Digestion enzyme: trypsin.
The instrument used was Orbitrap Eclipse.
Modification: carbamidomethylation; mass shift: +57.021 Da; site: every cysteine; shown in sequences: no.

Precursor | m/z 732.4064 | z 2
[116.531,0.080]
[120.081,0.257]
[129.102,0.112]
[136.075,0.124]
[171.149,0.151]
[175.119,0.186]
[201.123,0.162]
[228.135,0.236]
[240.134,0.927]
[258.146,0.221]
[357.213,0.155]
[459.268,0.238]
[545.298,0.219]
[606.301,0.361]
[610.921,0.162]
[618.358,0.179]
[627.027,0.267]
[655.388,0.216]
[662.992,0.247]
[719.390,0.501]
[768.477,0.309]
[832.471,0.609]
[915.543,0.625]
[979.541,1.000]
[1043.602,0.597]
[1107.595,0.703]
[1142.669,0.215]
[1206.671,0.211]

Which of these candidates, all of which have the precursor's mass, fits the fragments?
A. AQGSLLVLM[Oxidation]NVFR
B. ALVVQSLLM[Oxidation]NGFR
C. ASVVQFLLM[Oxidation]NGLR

Choice C, ASVVQFLLM[Oxidation]NGLR.

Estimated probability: 99%
Marked peaks: 120.081 is imm F, 175.119 is y1, 228.135 is internal VQ, 240.134 is b3-H2O, 258.146 is b3, 357.213 is b4, 459.268 is y4, 606.301 is y5, 655.388 is y6-CH4SO, 719.390 is y6, 768.477 is y7-CH4SO, 832.471 is y7, 915.543 is y8-CH4SO, 979.541 is y8, 1043.602 is y9-CH4SO, 1107.595 is y9, 1142.669 is y10-CH4SO, 1206.671 is y10